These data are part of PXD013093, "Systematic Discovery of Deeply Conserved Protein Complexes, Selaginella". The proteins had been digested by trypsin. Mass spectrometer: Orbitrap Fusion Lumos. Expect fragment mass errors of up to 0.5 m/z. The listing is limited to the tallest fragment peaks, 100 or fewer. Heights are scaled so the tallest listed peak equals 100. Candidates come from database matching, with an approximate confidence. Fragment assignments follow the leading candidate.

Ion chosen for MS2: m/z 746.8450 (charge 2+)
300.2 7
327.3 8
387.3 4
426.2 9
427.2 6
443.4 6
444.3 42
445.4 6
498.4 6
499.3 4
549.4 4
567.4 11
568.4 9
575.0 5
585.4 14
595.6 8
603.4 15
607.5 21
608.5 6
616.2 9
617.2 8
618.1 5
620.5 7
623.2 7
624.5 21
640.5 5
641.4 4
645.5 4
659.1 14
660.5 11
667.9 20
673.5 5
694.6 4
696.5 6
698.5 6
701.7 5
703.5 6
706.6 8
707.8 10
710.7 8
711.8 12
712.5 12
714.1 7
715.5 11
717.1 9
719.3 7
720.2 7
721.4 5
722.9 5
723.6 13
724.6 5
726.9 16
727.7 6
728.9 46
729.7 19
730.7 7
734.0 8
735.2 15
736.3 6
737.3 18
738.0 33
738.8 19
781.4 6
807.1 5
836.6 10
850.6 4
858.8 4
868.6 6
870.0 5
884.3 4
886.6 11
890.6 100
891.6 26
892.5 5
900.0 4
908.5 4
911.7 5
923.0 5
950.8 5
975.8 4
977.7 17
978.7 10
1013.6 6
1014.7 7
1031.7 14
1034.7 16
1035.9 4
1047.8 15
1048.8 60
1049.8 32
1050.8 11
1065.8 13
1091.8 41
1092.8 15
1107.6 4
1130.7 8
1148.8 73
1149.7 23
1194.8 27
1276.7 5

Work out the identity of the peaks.
- 327.3: b4-H2O
- 387.3: y3
- 444.3: y4
- 445.4: y4+i
- 498.4: b7-H2O
- 585.4: b8-H2O
- 603.4: b8
- 607.5: y5
- 608.5: y5+i
- 624.5: y12(2+)
- 711.8: y14(2+)
- 738.0: prec-H2O(2+)
- 868.6: b10-H2O
- 886.6: b10
- 890.6: y7
- 891.6: y7+i
- 977.7: y8
- 978.7: y8+i
- 1031.7: b11-H2O
- 1034.7: y9
- 1035.9: y9+i
- 1091.8: y10
- 1092.8: y10+i
- 1130.7: y11-H2O
- 1148.8: y11
- 1149.7: y11+i

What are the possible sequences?
#1 ASSVGGGSPWYGPDR (almost certain, 99%)

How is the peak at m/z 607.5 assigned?
The ion at m/z 607.5 is y5, corresponding to the last 5 residues (YGPDR), charge 1+.